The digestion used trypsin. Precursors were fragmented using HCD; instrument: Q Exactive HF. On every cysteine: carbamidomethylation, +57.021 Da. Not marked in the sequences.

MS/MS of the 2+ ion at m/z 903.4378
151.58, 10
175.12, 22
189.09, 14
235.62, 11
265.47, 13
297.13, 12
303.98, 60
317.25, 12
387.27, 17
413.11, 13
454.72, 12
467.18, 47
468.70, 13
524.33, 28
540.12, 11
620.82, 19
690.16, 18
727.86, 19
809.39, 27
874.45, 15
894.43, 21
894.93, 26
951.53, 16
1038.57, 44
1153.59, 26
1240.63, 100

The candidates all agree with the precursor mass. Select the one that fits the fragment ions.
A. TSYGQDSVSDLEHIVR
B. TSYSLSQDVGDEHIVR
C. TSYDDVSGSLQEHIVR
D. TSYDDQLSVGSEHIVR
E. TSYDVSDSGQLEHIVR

(E)

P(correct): 0.99
Ion assignments:
y1	175.12
b2	189.09
y3	387.27
b4	467.18
y4	524.33
y11^2+	620.82
y13^2+	727.86
y14^2+	809.39
precursor-18^2+	894.43
precursor-17^2+	894.93
y8	951.53
y9	1038.57
y10	1153.59
y11	1240.63